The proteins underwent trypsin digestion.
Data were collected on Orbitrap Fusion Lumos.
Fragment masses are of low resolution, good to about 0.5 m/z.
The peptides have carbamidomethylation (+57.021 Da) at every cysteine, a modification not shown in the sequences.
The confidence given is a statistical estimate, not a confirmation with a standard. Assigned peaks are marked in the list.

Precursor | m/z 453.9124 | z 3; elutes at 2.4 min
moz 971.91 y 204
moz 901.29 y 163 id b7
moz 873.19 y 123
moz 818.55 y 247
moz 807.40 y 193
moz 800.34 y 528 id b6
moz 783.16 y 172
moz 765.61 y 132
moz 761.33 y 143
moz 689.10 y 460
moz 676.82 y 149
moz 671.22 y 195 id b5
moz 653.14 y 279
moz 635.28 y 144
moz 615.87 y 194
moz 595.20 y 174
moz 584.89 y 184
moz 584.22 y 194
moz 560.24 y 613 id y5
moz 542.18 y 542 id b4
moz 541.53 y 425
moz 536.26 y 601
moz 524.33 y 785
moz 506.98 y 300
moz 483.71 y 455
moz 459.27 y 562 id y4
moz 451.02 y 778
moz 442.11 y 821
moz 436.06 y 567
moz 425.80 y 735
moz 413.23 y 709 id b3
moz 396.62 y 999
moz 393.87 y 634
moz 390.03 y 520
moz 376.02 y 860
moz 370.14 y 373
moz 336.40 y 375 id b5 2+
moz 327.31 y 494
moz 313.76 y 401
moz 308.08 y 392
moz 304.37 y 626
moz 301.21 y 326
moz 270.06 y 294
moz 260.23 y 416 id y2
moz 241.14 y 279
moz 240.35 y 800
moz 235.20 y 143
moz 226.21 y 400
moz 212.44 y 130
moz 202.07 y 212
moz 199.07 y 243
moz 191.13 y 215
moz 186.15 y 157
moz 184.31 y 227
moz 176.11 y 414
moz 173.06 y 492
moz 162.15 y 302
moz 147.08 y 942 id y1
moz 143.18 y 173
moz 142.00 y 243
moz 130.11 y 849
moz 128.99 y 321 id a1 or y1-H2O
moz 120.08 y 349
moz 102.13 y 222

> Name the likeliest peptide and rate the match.
RKQEEETAQLK 0.99

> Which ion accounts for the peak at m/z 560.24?
Peak at m/z 560.24, assigned y5: the last 5 residues (TAQLK), charge 1+.